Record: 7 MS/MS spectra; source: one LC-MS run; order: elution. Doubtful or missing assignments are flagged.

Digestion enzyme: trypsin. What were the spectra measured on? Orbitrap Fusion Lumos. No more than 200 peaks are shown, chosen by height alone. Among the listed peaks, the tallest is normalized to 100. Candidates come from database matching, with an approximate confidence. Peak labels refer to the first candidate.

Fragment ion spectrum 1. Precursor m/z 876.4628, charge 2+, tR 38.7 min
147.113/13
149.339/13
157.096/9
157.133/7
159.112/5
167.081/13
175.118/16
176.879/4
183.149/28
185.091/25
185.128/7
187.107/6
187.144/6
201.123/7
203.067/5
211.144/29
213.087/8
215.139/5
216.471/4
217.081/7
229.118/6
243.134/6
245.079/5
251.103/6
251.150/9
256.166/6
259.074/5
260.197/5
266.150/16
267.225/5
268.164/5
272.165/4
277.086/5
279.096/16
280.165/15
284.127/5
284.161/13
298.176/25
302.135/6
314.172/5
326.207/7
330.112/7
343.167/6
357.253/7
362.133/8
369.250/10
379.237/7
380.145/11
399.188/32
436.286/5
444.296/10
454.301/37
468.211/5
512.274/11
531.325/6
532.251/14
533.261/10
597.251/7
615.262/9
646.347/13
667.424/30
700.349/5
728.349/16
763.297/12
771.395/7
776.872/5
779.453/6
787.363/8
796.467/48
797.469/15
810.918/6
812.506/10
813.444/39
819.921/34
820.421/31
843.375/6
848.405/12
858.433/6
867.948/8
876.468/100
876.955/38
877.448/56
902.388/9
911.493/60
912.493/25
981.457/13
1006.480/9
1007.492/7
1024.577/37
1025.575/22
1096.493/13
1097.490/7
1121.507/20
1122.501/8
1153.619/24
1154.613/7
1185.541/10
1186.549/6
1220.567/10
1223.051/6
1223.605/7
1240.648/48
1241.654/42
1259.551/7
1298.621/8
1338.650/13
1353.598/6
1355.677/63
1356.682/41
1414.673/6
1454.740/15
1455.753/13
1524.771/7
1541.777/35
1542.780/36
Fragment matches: no ion series assigned
Suggested sequence: none found
Measured neutral mass: 1750.911 Da

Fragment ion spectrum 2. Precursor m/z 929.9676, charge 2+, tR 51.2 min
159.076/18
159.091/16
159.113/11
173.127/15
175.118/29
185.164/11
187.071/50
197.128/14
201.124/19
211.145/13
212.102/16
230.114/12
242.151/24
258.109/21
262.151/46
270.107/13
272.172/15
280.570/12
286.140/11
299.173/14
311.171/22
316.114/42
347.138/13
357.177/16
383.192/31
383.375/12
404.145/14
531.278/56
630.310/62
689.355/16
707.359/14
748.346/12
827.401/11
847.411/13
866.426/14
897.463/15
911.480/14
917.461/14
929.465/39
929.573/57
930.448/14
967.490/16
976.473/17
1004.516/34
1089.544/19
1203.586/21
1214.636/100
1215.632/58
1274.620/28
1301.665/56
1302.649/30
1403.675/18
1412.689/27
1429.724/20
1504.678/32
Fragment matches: 1214.636 (y11); 1215.632 (y11 isotope); 1301.665 (y12); 187.071 (b2); 262.151 (y2); 316.114 (b3); 929.465 (prec^2+); 175.118 (y1); 1412.689 (y13-NH3); 1429.724 (y13); 159.076 (a2); 689.355 (y6); 357.177 (int. VEQ); 917.461 (y8)
Suggested sequence: GEEIQSPLSVEQALDSR isolated at M+1 (prob. 99%)
Elemental formula: C77H128N22O31 | Matched intensity: 39% | Measured neutral mass: 1857.921 Da (M+1 peak) | Order taken from the database: G1-E2, P7-S9, V10-E11, Q12-D15

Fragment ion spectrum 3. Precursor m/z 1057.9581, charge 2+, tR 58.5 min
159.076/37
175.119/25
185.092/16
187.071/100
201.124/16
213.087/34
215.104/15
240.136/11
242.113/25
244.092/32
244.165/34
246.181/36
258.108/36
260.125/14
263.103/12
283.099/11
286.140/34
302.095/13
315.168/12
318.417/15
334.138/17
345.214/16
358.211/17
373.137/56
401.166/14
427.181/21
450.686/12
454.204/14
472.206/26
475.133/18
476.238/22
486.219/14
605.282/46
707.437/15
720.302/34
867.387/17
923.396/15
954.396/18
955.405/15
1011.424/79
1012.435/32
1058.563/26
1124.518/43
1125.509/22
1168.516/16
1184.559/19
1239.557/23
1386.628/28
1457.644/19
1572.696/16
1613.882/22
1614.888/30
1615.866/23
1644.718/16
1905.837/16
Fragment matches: 187.071 (b2); 1011.424 (y9); 373.137 (int. N(deam)AAD); 605.282 (y5); 1124.518 (y10); 159.076 (a2); 258.108 (int. N(deam)AA); 246.181 (y2); 286.140 (b3); 720.302 (y6); 1012.435 (y9 isotope); 1386.628 (y12); 472.206 (b5); 1239.557 (y11); 476.238 (y4); 1457.644 (y13); 954.396 (y8); 475.133 (int. DEDD); 867.387 (y7); 334.138 (int. DAF); 1572.696 (y14); 955.405 (y8 isotope); 215.104 (int. VN(deam)); 401.166 (b4); 454.204 (b5-H2O); 263.103 (int. FD)
Suggested sequence: GEVN(deam)AADAFDIGSFDEDDVK (prob. 90%)
Elemental formula: C90H131N21O38 | Matched intensity: 59% | Measured neutral mass: 2113.902 Da | Order taken from the database: G1-E2, V19-K20

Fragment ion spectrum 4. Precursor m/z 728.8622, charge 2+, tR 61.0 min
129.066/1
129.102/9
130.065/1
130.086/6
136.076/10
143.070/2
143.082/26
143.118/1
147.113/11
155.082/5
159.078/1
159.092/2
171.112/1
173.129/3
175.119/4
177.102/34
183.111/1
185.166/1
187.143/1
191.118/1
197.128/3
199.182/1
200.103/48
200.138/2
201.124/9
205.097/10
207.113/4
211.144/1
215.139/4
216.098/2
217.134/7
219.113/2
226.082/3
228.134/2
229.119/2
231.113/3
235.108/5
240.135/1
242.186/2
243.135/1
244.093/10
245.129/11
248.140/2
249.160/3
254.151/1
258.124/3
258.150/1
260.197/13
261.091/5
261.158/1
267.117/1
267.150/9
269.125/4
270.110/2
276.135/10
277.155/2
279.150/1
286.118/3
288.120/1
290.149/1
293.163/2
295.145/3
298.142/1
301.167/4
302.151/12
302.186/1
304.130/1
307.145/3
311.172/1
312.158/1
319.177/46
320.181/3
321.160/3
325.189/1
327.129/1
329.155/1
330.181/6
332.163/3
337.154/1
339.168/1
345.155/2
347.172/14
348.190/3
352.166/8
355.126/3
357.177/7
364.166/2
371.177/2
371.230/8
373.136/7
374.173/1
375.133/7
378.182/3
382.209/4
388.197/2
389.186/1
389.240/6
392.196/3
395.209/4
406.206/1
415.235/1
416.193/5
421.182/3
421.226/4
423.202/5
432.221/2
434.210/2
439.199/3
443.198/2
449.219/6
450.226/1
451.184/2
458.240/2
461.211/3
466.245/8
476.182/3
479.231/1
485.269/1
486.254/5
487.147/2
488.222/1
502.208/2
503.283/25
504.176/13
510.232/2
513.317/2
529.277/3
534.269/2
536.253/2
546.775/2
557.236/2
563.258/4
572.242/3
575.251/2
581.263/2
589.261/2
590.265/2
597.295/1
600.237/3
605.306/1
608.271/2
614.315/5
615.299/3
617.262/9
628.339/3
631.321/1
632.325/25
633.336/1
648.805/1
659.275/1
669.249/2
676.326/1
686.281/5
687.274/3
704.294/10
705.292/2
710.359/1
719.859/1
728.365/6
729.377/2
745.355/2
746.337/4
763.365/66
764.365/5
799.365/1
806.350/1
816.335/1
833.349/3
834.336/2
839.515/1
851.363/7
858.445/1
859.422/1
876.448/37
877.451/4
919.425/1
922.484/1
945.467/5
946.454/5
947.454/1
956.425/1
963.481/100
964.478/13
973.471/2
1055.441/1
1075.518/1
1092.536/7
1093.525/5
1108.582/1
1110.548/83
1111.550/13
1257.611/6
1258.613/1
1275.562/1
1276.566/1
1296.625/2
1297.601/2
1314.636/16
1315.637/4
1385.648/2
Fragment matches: 963.481 (y8); 1110.548 (y9); 200.103 (b3); 319.177 (a4); 143.082 (b2); 1314.636 (y11); 347.172 (b4); 1111.550 (y9 isotope); 964.478 (y8 isotope); 260.197 (y2); 147.113 (y1); 276.135 (int. AGF); 129.102 (y1-H2O); 371.230 (y3-H2O); 352.166 (int. GFF); 1092.536 (y9-H2O); 389.240 (y3); 1257.611 (y10); 130.086 (y1-NH3); 945.467 (y8-H2O); 423.202 (int. AGFF); 1093.525 (y9-NH3); 946.454 (y8-NH3); 1315.637 (y11 isotope); 320.181 (a4 isotope); 242.186 (y2-H2O); 546.775 (y9-H2O^2+); 1296.625 (y11-H2O); 729.377 (y6-CH4SO); 719.859 (prec-H2O^2+); 1258.613 (y10 isotope); 947.454 (y8-NH3 isotope)
Suggested sequence: AAGFFAVM(ox)EQELK (prob. 99%)
Elemental formula: C66H101N15O20S | Matched intensity: 42% | Measured neutral mass: 1455.710 Da | Order taken from the database: A6-Q10

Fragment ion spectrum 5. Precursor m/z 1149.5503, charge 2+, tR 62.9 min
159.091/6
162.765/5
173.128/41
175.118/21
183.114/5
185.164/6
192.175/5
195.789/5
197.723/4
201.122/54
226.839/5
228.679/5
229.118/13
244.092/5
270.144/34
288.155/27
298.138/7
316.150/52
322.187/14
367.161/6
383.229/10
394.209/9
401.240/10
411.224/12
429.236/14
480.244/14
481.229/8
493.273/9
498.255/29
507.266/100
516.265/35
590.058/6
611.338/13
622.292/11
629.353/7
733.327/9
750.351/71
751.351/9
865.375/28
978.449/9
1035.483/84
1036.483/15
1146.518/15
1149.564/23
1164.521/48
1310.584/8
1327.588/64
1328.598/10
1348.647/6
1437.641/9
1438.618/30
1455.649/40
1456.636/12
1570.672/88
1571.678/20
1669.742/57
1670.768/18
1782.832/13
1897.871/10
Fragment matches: 507.266 (y4); 1570.672 (y13); 1035.483 (y9); 750.351 (y6); 1327.588 (y11); 1669.742 (y14); 201.122 (b2); 316.150 (int. SLD); 1164.521 (y10); 173.128 (a2); 1455.649 (y12); 516.265 (b5); 270.144 (b3-H2O); 1438.618 (y12-NH3); 498.255 (b5-H2O); 865.375 (y7); 288.155 (b3); 175.118 (y1); 1571.678 (y13 isotope); 1036.483 (y9 isotope); 1146.518 (y10-H2O); 429.236 (int. LSLD); 322.187 (y2); 611.338 (b6-H2O); 229.118 (int. LD); 1782.832 (y15); 622.292 (y5); 401.240 (b4); 383.229 (b4-H2O); 1328.598 (y11 isotope); 1437.641 (y12-H2O); 751.351 (y6 isotope); 733.327 (y6-NH3); 298.138 (int. SLD-H2O); 629.353 (b6); 244.092 (int. DQ); 183.114 (b2-H2O)
Suggested sequence: SLSLDIVDQYEGLN(deam)QN(deam)GQFR (prob. 99%)
Elemental formula: C99H152N26O37 | Matched intensity: 85% | Measured neutral mass: 2297.086 Da | Order taken from the database: S1-L2, G12-L13, G17-Q18

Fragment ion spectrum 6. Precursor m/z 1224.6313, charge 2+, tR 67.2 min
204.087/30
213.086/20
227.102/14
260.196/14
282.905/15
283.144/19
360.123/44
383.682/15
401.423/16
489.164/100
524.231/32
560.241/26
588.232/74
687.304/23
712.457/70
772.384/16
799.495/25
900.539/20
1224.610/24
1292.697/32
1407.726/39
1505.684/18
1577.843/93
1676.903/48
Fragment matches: 489.164 (int. PDM(ox)E); 1577.843 (y15); 588.232 (int. PDM(ox)EV); 712.457 (y6); 1676.903 (y16); 360.123 (int. PDM(ox)); 1407.726 (y13); 1292.697 (y12); 799.495 (y7); 687.304 (int. PDM(ox)EVV); 213.086 (int. PD); 900.539 (y8); 227.102 (int. PE); 260.196 (y2)
Suggested sequence: ALPDM(ox)EVVGLN(deam)FSSATSPELLLK (prob. 90%)
Elemental formula: C109H178N24O37S | Matched intensity: 74% | Measured neutral mass: 2447.248 Da | Order taken from the database: A1-V7, G9-L10, F12-A15, P18-L21, L22-K23

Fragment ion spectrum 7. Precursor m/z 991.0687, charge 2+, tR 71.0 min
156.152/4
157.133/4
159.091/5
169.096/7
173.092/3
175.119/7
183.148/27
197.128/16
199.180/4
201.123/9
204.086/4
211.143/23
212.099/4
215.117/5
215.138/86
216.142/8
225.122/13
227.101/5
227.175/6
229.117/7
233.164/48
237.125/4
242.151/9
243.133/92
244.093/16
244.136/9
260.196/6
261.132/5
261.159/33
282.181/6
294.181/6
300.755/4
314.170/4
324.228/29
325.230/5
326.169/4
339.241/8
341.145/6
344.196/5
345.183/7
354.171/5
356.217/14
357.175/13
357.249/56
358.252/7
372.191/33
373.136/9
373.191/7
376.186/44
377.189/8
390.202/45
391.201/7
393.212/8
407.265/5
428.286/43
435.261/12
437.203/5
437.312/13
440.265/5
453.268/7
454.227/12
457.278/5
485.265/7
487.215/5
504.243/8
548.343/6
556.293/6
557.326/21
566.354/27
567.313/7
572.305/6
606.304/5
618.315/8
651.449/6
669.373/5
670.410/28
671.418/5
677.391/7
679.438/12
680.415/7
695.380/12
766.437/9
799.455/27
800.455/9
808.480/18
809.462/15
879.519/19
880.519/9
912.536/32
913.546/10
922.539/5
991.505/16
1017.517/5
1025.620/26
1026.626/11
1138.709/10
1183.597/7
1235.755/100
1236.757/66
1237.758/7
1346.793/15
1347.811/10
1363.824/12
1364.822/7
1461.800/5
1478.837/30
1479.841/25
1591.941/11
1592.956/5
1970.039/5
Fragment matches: 1235.755 (y11); 243.133 (b2); 215.138 (a2); 1236.757 (y11 isotope); 357.249 (y3); 233.164 (int. IF-CO); 390.202 (b3); 376.186 (int. FLN(deam)); 428.286 (y4); 261.159 (int. IF); 372.191 (b3-H2O); 912.536 (y8); 1478.837 (y13); 324.228 (int. PIL); 670.410 (y6); 183.148 (int. PI-CO); 566.354 (int. PILLE); 799.455 (y7); 1025.620 (y9); 1479.841 (y13 isotope); 211.143 (int. PI); 557.326 (y5); 244.093 (int. N(deam)Q); 1346.793 (y12-NH3); 356.217 (int. LLE); 357.175 (int. LN(deam)Q); 225.122 (b2-H2O); 437.312 (int. PILL); 1363.824 (y12); 679.438 (int. PILLEL); 454.227 (int. LN(deam)QP); 1026.626 (y9 isotope); 1591.941 (y14); 1138.709 (y10); 913.546 (y8 isotope); 800.455 (y7 isotope); 201.123 (int. LN(deam)-CO); 244.136 (b2 isotope); 618.315 (b5); 504.243 (int. FLN(deam)Q); 216.142 (a2 isotope); 377.189 (int. FLN(deam) isotope); 339.241 (y3-H2O); 358.252 (y3 isotope); 1237.758 (y11 2nd isotope); 1364.822 (y12 isotope); 373.191 (b3-H2O isotope); 229.117 (int. LN(deam)); 169.096 (int. AP); 341.145 (int. N(deam)QP); 260.196 (y2); 282.181 (int. APL); 227.175 (int. IL); 1592.956 (y14 isotope); 1461.800 (y13-NH3); 671.418 (y6 isotope); 325.230 (int. PIL isotope); 314.170 (int. LEA); 199.180 (int. IL-CO)
Suggested sequence: EIFLN(deam)QPILLELEAPLK (prob. 99%)
Elemental formula: C94H153N19O27 | Matched intensity: 78% | Measured neutral mass: 1980.123 Da | Order taken from the database: E1-I2, L16-K17